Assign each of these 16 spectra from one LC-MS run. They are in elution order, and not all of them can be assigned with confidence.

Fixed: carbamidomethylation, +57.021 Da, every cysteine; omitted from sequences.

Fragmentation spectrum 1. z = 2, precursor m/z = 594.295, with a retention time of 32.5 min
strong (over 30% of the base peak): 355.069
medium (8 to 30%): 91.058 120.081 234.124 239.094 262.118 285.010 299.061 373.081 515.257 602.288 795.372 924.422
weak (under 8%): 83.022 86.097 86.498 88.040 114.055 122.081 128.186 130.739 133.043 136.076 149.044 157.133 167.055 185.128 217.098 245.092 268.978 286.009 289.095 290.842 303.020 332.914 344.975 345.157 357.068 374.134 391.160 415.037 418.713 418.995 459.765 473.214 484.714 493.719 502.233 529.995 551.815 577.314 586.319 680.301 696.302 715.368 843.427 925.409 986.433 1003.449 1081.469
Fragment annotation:
  515.257 y4
  602.288 y5 +S
  715.368 y6 +L
  843.427 y7 +Q
  1003.449 y8 +C
  502.233 y8^2
  185.128 b2 +AL
  345.157 b3 +C
  473.214 b4 +Q
  986.433 y8-NH3
  493.719 y8-NH3^2
  157.133 a2
  86.097 imm. L/I
  133.043 imm. C(cam)
Rank 1: ALCQLSPENR, confident, 99%
Elemental formula: C48H82N16O17S
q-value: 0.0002
Source protein: Small ribosomal subunit protein uS9 (rpsI, P73293)
Residues: 93-102
Neutral mass: 1186.575 Da

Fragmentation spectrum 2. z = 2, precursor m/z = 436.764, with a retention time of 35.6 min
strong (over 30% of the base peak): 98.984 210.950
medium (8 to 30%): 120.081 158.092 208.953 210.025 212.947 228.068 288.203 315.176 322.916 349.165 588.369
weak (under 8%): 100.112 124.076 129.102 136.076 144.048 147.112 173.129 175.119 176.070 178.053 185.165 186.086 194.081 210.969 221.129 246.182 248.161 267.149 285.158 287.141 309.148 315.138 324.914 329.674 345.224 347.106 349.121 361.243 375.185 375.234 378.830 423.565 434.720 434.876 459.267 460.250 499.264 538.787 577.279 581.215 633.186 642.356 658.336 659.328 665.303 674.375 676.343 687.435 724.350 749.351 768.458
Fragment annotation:
  147.112 y1 +K
  248.161 y2 +T
  361.243 y3 +L
  588.369 y5 +NI
  687.435 y6 +V
  186.086 b2 +NA
  285.158 b3 +V
  129.102 y1-H2O
  267.149 b3-H2O
  158.092 a2
Rank 1: NAVNILTK, probable, 90%
Elemental formula: C38H69N11O12
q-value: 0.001
Source protein: Putative ammonium transporter sll0108 (sll0108, P54147)
Residues: 119-126
Neutral mass: 871.513 Da

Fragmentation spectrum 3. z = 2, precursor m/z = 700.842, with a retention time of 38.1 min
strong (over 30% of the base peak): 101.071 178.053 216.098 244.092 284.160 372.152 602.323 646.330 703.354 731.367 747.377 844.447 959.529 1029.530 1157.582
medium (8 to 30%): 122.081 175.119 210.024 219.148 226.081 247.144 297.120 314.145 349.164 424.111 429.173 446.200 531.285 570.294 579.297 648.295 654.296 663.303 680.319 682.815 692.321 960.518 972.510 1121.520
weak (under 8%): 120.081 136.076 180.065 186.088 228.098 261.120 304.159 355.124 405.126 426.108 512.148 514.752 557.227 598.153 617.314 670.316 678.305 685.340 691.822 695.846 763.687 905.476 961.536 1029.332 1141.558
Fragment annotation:
  175.119 y1 +R
  304.159 y2 +E
  531.285 y4 +NL
  602.323 y5 +A
  731.367 y6 +E
  844.447 y7 +I
  972.510 y8 +Q
  1029.530 y9 +G
  1157.582 y10 +Q
  579.297 y10^2
  244.092 b2 +NE
  372.152 b3 +Q
  429.173 b4 +G
  557.227 b5 +Q
  670.316 b6 +I
  570.294 y10-H2O^2
  226.081 b2-H2O
  355.124 b3-NH3
  216.098 a2
  692.321 prec-NH3^2
  186.088 int(QG)
  314.145 int(QGQ)
  101.071 imm. Q
Rank 1: NEQGQIEANLER, confident, 99%
Elemental formula: C56H93N19O23
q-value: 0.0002
Source protein: Slr0058 protein (slr0058, Q55149)
Residues: 91-102
Neutral mass: 1399.669 Da

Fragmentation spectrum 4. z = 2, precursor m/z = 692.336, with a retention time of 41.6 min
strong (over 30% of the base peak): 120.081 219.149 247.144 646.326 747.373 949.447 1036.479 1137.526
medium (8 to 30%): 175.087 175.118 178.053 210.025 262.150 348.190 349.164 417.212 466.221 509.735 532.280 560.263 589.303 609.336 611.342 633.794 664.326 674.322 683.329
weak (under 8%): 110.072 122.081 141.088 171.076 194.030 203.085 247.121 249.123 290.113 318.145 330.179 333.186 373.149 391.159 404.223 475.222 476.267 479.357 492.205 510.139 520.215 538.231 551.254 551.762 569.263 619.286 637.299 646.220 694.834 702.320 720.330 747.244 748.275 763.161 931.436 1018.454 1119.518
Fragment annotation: no assignments
Rank 1: not identified
Neutral mass: 1382.657 Da

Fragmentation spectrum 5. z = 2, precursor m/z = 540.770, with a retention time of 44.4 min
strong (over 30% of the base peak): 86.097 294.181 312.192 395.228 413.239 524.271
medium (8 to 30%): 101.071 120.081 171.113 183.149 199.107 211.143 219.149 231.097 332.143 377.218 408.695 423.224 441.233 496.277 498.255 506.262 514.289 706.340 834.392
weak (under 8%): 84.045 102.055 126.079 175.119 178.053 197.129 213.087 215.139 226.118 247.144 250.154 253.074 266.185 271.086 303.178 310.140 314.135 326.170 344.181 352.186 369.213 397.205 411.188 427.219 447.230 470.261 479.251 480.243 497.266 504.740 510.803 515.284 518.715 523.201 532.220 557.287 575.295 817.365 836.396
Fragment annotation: no assignments
Rank 1: none found
Neutral mass: 1079.525 Da

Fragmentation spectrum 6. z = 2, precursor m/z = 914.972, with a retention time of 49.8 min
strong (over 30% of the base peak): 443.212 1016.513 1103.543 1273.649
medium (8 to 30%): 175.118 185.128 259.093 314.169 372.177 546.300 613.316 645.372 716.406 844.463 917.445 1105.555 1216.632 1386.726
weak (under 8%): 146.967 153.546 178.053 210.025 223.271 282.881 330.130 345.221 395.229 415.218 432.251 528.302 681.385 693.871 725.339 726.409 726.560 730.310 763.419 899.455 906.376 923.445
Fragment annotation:
  175.118 y1 +R
  345.221 y3 +AV
  432.251 y4 +S
  546.300 y5 +N
  645.372 y6 +V
  716.406 y7 +A
  844.463 y8 +Q
  1016.513 y10 +GD
  1103.543 y11 +S
  1216.632 y12 +L
  1273.649 y13 +G
  1386.726 y14 +I
  693.871 y14^2
  185.128 b2 +LA
  314.169 b3 +E
  443.212 b4 +E
  613.316 b6 +IG
  726.409 b7 +L
  415.218 a4
  259.093 int(EE)
  330.130 int(AEE)
  372.177 int(EEI)
Rank 1: LAEEIGLSGDQAVNSAVR, confident, 99%
Elemental formula: C76H129N23O29
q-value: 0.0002
Source protein: Sll1515 protein (sll1515, P72975)
Residues: 111-128
Neutral mass: 1827.929 Da

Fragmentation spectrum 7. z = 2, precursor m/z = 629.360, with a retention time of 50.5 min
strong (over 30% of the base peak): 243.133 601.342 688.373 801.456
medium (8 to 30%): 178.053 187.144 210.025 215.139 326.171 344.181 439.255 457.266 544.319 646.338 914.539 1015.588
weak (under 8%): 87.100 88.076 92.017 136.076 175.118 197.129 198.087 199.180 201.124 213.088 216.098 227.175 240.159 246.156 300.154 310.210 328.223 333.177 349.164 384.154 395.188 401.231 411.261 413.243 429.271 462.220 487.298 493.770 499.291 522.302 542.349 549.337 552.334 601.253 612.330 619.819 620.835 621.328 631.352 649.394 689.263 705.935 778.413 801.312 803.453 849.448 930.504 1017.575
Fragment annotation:
  175.118 y1 +R
  246.156 y2 +A
  487.298 y5 +GAL
  544.319 y6 +G
  601.342 y7 +G
  688.373 y8 +S
  801.456 y9 +I
  401.231 y9^2
  914.539 y10 +L
  1015.588 y11 +T
  243.133 b2 +LE
  344.181 b3 +T
  457.266 b4 +L
  499.291 y11-H2O^2
  326.171 b3-H2O
  439.255 b4-H2O
  552.334 b5-H2O
  215.139 a2
  429.271 a4
  199.180 int(LI-CO)
  201.124 int(IS)
  227.175 int(LI)
  310.210 int(TLI-H2O)
  328.223 int(TLI)
Rank 1: LETLISGGGALAR, confident, 99%
Elemental formula: C54H96N16O18
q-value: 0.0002
Source protein: Long-chain-fatty-acid CoA ligase (slr1609, P73004)
Residues: 421-433
Neutral mass: 1256.705 Da

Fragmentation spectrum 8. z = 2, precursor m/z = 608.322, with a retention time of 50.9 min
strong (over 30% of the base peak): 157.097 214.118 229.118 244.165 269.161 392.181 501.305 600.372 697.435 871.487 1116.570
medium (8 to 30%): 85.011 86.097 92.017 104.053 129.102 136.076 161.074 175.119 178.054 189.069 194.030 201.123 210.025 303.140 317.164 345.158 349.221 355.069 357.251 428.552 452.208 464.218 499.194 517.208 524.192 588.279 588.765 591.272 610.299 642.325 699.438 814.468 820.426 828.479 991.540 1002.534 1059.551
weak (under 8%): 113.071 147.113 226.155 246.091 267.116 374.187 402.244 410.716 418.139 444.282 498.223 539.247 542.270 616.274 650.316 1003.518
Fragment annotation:
  147.113 y1 +K
  244.165 y2 +P
  357.251 y3 +L
  444.282 y4 +S
  501.305 y5 +G
  600.372 y6 +V
  699.438 y7 +V
  814.468 y8 +D
  871.487 y9 +G
  1002.534 y10 +M
  1059.551 y11 +G
  1116.570 y12 +G
  157.097 b2 +VG
  214.118 b3 +G
  345.158 b4 +M
  517.208 b6 +GD
  616.274 b7 +V
  226.155 y2-H2O
  499.194 b6-H2O
  129.102 a2
  317.164 a4
  588.279 a7
  161.074 int(GM-CO)
  189.069 int(GM)
  201.123 int(SL)
  246.091 int(GGM)
  86.097 imm. L/I
  104.053 imm. M
Rank 1: VGGMGDVVGSLPK, confident, 99%
Elemental formula: C52H90N14O17S
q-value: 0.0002
Source protein: Glycogen synthase 1 (glgA1, P74521)
Residues: 16-28
Neutral mass: 1214.629 Da

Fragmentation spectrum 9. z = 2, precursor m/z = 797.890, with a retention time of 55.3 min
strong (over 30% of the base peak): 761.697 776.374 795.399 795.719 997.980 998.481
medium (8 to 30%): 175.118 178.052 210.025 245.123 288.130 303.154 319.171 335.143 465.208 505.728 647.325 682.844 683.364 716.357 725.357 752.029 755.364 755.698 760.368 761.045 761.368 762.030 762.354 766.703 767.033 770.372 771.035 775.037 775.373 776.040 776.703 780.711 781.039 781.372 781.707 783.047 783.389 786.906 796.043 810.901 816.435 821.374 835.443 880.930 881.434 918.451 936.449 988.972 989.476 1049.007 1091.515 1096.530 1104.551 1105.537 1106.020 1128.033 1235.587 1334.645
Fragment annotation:
  175.118 y1 +R
  918.451 y8
  1104.551 y10 +SV
  1235.587 y11 +M
  1334.645 y12 +V
  716.357 y13^2 +P
Rank 1: YPVMSVSVAEEEVR, probable, 90%
Elemental formula: C69H111N17O24S
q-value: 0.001
Source protein: Negative aliphatic amidase regulator (amiC, P74390)
Residues: 275-288
Neutral mass: 1593.765 Da

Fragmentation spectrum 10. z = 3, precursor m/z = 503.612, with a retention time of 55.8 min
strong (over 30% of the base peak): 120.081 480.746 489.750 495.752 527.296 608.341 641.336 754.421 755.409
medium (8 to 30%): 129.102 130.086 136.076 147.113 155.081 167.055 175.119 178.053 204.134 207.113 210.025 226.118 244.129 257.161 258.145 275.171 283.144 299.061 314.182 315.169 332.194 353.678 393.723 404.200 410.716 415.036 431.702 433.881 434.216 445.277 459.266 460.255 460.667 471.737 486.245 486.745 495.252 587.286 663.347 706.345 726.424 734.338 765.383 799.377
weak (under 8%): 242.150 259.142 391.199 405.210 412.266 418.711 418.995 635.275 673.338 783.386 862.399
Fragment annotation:
  147.113 y1 +K
  204.134 y2 +G
  332.194 y3 +Q
  445.277 y4 +L
  608.341 y5 +Y
  755.409 y6 +F
  412.266 b4
  527.296 b5 +D
  641.336 b6 +N
  754.421 b7 +L
  129.102 y1-H2O
  130.086 y1-NH3
  314.182 y3-H2O
  315.169 y3-NH3
  726.424 a7
  120.081 imm. F
  136.076 imm. Y
Rank 1: RALADNLFYLQGK, confident, 99%
Elemental formula: C69H109N19O19
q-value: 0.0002
Source protein: Glycogen phosphorylase (glgP, P73511)
Residues: 31-43
Neutral mass: 1507.814 Da

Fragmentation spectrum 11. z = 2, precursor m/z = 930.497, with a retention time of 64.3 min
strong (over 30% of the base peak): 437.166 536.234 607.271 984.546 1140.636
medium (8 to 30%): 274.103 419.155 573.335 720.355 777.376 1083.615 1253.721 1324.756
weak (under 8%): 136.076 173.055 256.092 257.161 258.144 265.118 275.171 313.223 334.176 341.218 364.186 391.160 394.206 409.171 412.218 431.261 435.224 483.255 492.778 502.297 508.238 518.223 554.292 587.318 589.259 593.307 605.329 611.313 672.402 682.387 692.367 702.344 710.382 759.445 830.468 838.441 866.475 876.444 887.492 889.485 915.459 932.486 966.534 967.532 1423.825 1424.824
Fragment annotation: no assignments
Rank 1: no confident match
Neutral mass: 1858.979 Da

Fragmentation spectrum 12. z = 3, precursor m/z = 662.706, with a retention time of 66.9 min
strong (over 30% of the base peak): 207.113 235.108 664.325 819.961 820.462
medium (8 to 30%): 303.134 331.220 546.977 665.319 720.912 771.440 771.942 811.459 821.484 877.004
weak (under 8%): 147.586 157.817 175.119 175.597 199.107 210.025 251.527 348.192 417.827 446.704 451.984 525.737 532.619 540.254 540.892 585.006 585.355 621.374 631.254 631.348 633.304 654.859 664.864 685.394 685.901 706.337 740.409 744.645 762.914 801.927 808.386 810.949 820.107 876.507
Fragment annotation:
  175.119 y1 +R
  331.220 y2 +R
  585.355 y10^2
  685.394 y12^2 +EA
  720.912 y13^2 +A
  771.440 y14^2 +T
  819.961 y15^2 +P
  546.977 y15^3
  876.507 y16^2 +L
  235.108 b2 +AY
  348.192 b3 +L
  740.409 y6-NH3
  810.949 y15-H2O^2
  207.113 a2
  199.107 int(PT)
  685.901 y12^2 13C
  771.942 y14^2 13C
  820.462 y15^2 13C
  877.004 y16^2 13C
Rank 1: AYLPTAEAVTVLLPTDRR, probable, 90%
Elemental formula: C89H148N24O27
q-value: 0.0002
Source protein: 1,4-alpha-glucan branching enzyme GlgB (glgB, P52981)
Residues: 43-60
Neutral mass: 1985.096 Da

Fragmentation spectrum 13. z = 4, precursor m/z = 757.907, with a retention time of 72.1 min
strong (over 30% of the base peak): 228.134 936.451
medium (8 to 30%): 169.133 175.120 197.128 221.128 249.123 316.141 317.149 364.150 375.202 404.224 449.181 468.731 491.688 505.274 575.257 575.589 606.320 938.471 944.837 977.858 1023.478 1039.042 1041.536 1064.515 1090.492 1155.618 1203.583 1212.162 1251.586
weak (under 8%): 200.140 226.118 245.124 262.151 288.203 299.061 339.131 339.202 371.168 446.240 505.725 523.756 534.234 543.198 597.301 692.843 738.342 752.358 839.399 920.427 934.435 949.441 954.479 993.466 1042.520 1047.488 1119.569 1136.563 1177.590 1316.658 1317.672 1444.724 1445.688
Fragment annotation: no assignments
Rank 1: not identified
Neutral mass: 3027.599 Da

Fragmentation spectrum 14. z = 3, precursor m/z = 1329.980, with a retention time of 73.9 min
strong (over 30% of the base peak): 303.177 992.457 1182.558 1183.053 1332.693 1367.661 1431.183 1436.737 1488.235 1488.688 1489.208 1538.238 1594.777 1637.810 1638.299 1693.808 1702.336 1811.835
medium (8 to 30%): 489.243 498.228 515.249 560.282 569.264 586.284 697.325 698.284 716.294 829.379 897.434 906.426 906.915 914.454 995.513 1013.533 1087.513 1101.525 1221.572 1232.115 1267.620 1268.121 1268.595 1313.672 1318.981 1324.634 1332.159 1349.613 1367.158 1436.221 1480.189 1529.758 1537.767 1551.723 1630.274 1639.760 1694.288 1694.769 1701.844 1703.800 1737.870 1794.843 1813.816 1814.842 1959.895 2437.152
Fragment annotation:
  303.177 y2 +QR
  489.243 y4 +AD
  560.282 y5 +A
  992.457 y9
  1221.572 y11 +TQ
  1349.613 y12 +Q
  1551.723 y14 +TT
  1811.835 y16 +PY
  906.426 y16^2
  1182.558 y20^2
  1267.620 y22^2 +AV
  1367.158 y24^2 +AQ
  1431.183 y26^2 +GA
  1537.767 y28^2 +VN
  1637.810 y30^2 +SL
  1701.844 y31^2 +Q
  515.249 b5
  586.284 b6 +A
  914.454 b9 +QSL
  1013.533 b10 +V
  498.228 b5-NH3
  569.264 b6-NH3
  697.325 b7-NH3
  897.434 b9-NH3
  995.513 b10-H2O
  1436.737 b15-H2O
  1183.053 y20^2 13C
  1268.121 y22^2 13C
  1638.299 y30^2 13C
  1702.336 y31^2 13C
Rank 1: ALTDNAQSLVNGAAQAVYNKFPYTTQTQGNNFAADQR, probable, 90%
Elemental formula: C172H263N51O59
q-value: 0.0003
Source protein: C-phycocyanin alpha subunit (cpcA, Q54715)
Residues: 43-79
Neutral mass: 3986.918 Da

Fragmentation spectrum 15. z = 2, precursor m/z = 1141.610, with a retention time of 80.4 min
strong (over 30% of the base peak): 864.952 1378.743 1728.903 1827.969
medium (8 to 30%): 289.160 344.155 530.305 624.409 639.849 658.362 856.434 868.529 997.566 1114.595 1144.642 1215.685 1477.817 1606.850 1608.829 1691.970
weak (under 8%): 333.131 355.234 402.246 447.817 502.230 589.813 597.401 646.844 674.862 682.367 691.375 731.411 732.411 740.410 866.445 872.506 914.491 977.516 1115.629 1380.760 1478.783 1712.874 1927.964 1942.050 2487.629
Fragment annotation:
  624.409 y6
  868.529 y8 +PF
  997.566 y9 +E
  1144.642 y10 +F
  1215.685 y11 +A
  1378.743 y12 +Y
  1477.817 y13 +V
  1606.850 y14 +E
  355.234 b3 +LLQ
  658.362 b6-H2O
Rank 1: LLQTGYEVYAFEPFPPVLAK, probable, 90%
Elemental formula: C112H164N22O29
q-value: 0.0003
Source protein: Slr0909 protein (slr0909, Q55375)
Residues: 231-250
Neutral mass: 2281.205 Da

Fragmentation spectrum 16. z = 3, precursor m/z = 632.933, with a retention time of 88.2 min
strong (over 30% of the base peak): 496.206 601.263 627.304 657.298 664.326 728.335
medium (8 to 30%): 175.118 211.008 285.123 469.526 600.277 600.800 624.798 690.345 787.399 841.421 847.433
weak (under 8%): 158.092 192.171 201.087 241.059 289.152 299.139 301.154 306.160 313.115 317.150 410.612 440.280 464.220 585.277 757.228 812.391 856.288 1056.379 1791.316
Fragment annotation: no assignments
Rank 1: unassigned
Neutral mass: 1895.777 Da

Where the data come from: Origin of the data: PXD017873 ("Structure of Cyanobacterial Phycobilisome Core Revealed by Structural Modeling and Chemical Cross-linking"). Taxon: Synechocystis sp. PCC 6803 substr. GT-S. The study aims to model the structure of the cyanobacterial phycobilisome core and its coupling to the photosystems. Isolated phycobilisome core preparations were cross-linked with an isotope-coded cross-linker, and the cross-links were identified by mass spectrometry. The cross-link restraints were combined with homology modeling. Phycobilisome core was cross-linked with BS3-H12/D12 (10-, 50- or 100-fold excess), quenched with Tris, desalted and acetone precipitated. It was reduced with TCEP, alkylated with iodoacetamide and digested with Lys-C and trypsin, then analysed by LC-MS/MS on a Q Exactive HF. Recorded for this sample: treatment: BS3 chemical cross-linking. Protease: trypsin. Instrument for these spectra: Q Exactive HF.